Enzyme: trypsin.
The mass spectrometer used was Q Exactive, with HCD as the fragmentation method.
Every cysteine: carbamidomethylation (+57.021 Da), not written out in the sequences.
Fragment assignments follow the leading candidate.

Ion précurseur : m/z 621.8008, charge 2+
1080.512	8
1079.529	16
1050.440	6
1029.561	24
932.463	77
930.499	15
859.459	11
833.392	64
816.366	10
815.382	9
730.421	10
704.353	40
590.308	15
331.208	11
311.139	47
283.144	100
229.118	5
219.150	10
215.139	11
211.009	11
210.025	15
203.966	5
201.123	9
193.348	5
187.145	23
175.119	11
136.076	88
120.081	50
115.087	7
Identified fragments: 175.119 [y1+ +R], 331.208 [y3+ +GV], 590.308 [y6+ +GAM], 704.353 [y7+ +N], 833.392 [y8+ +E], 932.463 [y9+ +V], 1079.529 [y10+ +F], 311.139 [b2+ +YF], 815.382 [y8-H2O+], 816.366 [y8-NH3+], 283.144 [a2+], 201.123 [internal VE-CO], 229.118 [internal VE], 120.081 [imm F], 136.076 [imm Y]
Interpretation: YFVENGAMGVR (0.99)
Mods: none
Molecular formula: C55H83N15O16S
Precursor error: +0.6 ppm
Share of listed intensity explained: 77%
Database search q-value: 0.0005